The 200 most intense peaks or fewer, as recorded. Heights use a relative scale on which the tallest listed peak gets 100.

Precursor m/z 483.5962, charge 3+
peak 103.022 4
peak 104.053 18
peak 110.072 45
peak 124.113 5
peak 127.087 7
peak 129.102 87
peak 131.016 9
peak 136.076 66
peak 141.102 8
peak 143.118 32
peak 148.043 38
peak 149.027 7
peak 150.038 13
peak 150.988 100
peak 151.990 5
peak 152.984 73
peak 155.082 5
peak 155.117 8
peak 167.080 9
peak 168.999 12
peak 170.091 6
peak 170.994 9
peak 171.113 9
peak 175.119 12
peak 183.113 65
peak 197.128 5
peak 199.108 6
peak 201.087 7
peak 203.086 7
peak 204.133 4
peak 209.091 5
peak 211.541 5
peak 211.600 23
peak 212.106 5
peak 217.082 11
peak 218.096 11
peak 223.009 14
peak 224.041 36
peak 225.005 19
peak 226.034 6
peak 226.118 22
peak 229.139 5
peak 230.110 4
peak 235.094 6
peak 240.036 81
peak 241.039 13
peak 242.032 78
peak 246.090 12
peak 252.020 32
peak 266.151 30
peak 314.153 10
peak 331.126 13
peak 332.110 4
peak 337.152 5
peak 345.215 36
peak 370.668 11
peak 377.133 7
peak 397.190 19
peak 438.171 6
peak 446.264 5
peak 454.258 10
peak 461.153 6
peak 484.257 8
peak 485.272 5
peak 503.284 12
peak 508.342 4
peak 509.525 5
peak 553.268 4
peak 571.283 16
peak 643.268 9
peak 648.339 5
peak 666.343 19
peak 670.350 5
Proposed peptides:
#1 KAAENGVLYGTPTK (90%)
PTMs: none; Chemical formula: C64H105N17O21; Theoretical neutral mass: 1447.7671 Da; Backbone bonds with an ion: 6 of 13; Protein: Glutamate-1-semialdehyde 2,1-aminomutase 2 (gsaB, P71084); Location: 79-92; Organism: Bacillus subtilis; Observed mass: 1447.767 Da; Stretches of unproven order: K1-G6, P12-K14
Labelled peaks: 129.102 y1-H2O+, 136.076 imm(Y), 183.113 b2-NH3+, 345.215 y3+, 666.343 y6+, 571.283 b6+, 503.284 y5+, 127.087 b3-H2O++, 446.264 y4+, 485.272 y5-H2O+, 670.350 b7+, 648.339 y6-H2O+, 553.268 b6-H2O+

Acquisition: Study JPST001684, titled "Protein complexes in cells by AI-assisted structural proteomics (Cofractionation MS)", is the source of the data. Biological source: Bacillus subtilis subsp. subtilis str. 168. Sample conditions: strain: 168. Proteins were cut into peptides with trypsin. Instrument of acquisition: Q Exactive.